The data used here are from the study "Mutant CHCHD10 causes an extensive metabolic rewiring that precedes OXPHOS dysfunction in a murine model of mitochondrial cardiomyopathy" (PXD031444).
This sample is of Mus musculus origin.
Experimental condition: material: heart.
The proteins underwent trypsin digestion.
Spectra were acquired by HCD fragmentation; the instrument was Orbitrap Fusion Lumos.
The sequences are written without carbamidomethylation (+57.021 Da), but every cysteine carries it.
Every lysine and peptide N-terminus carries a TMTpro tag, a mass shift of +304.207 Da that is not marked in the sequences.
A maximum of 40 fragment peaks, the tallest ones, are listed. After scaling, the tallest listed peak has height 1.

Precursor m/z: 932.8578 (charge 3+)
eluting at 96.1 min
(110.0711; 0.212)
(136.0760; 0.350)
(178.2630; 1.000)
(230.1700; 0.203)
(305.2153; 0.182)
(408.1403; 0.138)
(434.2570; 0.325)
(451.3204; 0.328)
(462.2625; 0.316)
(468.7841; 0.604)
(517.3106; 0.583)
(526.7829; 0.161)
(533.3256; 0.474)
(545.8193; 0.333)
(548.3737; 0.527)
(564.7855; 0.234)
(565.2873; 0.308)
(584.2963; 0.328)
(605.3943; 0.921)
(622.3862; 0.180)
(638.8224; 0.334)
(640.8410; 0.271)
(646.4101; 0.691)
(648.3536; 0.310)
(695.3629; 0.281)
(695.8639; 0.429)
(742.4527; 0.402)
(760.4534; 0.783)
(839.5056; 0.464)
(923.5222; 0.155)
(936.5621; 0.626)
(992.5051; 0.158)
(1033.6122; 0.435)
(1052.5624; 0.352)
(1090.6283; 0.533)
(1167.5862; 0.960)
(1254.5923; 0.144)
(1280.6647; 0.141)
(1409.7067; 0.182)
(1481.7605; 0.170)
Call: EVINYEDIEALIGPPPHGPK [almost certain]
Modifications: only the fixed ones; Monoisotopic mass: 2795.5355 Da; Matched intensity: 69%; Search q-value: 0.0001
Explained peaks:
(110.0711; 0.212) imm(H)
(136.0760; 0.350) imm(Y)
(178.2630; 1.000) ?
(230.1700; 0.203) ?
(305.2153; 0.182) whole tag
(408.1403; 0.138) int YED
(434.2570; 0.325) b1
(451.3204; 0.328) y1
(462.2625; 0.316) ?
(468.7841; 0.604) y6^2
(517.3106; 0.583) y7^2
(526.7829; 0.161) ?
(533.3256; 0.474) b2
(545.8193; 0.333) y8^2
(548.3737; 0.527) y2
(564.7855; 0.234) ?
(565.2873; 0.308) ?
(584.2963; 0.328) ?
(605.3943; 0.921) y3
(622.3862; 0.180) ?
(638.8224; 0.334) ?
(640.8410; 0.271) ?
(646.4101; 0.691) b3
(648.3536; 0.310) ?
(695.3629; 0.281) ?
(695.8639; 0.429) ?
(742.4527; 0.402) y4
(760.4534; 0.783) b4
(839.5056; 0.464) y5
(923.5222; 0.155) b5
(936.5621; 0.626) y6
(992.5051; 0.158) ?
(1033.6122; 0.435) y7
(1052.5624; 0.352) b6
(1090.6283; 0.533) y8
(1167.5862; 0.960) b7
(1254.5923; 0.144) ?
(1280.6647; 0.141) b8
(1409.7067; 0.182) b9
(1481.7605; 0.170) ?